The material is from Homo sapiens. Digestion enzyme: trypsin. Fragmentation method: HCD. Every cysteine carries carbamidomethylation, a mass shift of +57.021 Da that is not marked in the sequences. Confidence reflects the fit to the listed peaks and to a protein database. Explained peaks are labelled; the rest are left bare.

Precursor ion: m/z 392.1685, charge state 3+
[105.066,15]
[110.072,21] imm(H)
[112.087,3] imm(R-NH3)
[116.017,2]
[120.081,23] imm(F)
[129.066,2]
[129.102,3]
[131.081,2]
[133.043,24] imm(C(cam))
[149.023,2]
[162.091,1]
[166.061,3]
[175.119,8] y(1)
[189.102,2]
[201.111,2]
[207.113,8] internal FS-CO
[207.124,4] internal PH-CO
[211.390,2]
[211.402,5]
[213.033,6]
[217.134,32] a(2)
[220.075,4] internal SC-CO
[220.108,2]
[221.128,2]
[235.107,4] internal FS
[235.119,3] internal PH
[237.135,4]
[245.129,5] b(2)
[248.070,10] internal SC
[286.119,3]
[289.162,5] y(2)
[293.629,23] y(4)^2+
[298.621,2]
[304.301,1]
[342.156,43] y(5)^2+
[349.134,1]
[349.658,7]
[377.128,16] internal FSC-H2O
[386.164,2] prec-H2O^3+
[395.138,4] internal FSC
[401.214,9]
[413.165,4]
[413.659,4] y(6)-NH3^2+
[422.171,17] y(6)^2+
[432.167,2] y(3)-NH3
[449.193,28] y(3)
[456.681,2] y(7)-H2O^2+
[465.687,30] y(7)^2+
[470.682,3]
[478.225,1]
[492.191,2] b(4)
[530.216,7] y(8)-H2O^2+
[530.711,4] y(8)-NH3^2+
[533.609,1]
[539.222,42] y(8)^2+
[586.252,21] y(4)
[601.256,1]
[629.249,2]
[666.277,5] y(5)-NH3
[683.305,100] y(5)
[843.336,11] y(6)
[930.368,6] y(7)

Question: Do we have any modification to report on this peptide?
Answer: No, none to report.

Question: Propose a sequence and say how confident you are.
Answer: PFSCPHCNR
Reliability: firm, 99%

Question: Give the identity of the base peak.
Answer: The annotation at m/z 683.305 is y(5), which stands for the last 5 residues (PHCNR), charge 1+.

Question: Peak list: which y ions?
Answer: y1, y2, y3, y4, y5, y6, y7 and y8.